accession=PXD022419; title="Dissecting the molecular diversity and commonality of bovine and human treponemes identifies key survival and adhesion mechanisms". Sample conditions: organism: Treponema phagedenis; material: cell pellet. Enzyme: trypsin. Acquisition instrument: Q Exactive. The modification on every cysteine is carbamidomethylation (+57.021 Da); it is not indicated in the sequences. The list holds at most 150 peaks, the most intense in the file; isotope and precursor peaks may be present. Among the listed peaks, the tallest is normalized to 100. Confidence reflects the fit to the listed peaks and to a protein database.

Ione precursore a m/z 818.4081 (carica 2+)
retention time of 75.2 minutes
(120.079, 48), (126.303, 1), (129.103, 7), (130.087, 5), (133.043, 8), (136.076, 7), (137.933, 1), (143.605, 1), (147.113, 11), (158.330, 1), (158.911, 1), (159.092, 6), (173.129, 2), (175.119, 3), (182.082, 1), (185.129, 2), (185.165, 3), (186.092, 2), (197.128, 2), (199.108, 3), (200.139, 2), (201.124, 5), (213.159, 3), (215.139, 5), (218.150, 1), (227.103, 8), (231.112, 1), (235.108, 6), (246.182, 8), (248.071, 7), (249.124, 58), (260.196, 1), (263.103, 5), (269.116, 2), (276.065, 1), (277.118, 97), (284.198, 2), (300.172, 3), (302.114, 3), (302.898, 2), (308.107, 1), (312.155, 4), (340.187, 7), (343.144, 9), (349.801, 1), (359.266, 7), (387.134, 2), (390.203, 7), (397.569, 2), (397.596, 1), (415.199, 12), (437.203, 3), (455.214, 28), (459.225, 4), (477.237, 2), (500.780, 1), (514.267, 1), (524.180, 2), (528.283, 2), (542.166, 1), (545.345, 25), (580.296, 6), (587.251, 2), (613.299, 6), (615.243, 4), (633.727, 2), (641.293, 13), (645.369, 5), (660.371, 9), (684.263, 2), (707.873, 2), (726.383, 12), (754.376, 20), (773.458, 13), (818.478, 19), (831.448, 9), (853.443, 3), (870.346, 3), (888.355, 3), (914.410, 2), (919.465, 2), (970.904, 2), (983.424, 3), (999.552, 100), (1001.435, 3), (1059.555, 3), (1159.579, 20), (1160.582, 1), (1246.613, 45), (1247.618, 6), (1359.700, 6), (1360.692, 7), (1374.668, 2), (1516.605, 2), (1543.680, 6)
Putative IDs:
- FEISCPELDWLVK 85%
- FEISCPELDWIVK 10%
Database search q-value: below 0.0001
What each peak is, assuming the first:
mz,ion
147.113,y1
246.182,y2
359.266,y3
545.345,y4
660.371,y5
773.458,y6
999.552,y8
1159.579,y9
580.296,y9 2+
1246.613,y10
1359.700,y11
277.118,b2
390.203,b3
477.237,b4
129.103,y1-H2O
130.087,y1-NH3
459.225,b4-H2O
249.124,a2
173.129,internal IS-CO
185.165,internal LV-CO
199.108,internal PE-CO
201.124,internal IS
213.159,internal LV
227.103,internal PE
248.071,internal SC
300.172,internal WL
302.114,internal DW
340.187,internal PEL
387.134,internal CPE
415.199,internal LDW
455.214,internal PELD
514.267,internal DWLV
528.283,internal LDWL
641.293,internal PELDW
754.376,internal PELDWL
120.079,imm. F
133.043,imm. C(cam)
159.092,imm. W
1160.582,y9 13C
1247.618,y10 13C
1360.692,y11 13C